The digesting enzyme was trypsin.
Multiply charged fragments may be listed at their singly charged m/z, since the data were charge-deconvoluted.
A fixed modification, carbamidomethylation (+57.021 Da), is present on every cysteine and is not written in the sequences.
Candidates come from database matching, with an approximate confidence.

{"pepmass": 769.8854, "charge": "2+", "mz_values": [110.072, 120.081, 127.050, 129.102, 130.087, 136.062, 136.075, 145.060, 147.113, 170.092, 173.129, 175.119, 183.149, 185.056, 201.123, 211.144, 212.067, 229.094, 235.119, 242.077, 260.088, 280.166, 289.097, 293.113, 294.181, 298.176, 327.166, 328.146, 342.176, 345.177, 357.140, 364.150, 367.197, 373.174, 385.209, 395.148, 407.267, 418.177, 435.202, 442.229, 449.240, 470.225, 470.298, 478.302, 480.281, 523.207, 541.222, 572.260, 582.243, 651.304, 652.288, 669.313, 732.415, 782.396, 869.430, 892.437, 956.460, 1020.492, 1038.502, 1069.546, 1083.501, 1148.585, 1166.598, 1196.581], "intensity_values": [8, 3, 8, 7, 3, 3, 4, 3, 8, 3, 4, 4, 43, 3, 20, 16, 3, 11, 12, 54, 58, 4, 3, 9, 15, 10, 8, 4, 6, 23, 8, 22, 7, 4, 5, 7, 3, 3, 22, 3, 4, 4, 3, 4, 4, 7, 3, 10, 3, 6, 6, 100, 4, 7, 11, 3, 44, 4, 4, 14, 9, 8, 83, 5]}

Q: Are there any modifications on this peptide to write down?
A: No, none.

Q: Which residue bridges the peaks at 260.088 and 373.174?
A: The residue matching the gap of 113.086 is leucine or isoleucine (L/I), residue mass 113.084.

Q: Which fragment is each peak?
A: 110.072 (H immonium) | 127.050 (b2-H2O) | 129.102 (y1-H2O) | 130.087 (y1-NH3) | 145.060 (b2) | 147.113 (y1) | 173.129 (int IS-CO) | 183.149 (int IP-CO) | 201.123 (int IS) | 211.144 (int IP) | 235.119 (int PH) | 242.077 (b3-H2O) | 260.088 (b3) | 280.166 (int PIS-H2O) | 289.097 (int CQ) | 298.176 (int PIS) | 345.177 (a4) | 373.174 (b4) | 385.209 (int PISS) | 395.148 (int PHC) | 418.177 (y3-NH3) | 435.202 (y3) | 442.229 (a5) | 470.225 (b5) | 523.207 (int PHCQ) | 572.260 (y4) | 652.288 (y5-NH3) | 669.313 (y5) | 782.396 (y6) | 869.430 (y7) | 956.460 (y8) | 1069.546 (y9) | 1148.585 (y10-H2O) | 1166.598 (y10)

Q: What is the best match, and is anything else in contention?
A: GSDIPISSLPHCQK
Estimated confidence: 99%

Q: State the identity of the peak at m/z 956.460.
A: The annotation at m/z 956.460 is y8, which stands for the last 8 residues (SSLPHCQK), charge 1+.

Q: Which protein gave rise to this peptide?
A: NAD-dependent protein deacylase (LOC118268341, A0A9R0D3F6, Spodoptera frugiperda), residues 185 to 198 (shared; other genes: 1).

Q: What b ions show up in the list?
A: b2, b3, b4 and b5.

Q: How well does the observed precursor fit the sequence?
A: Error +0.2 ppm vs. calculated m/z 769.8852.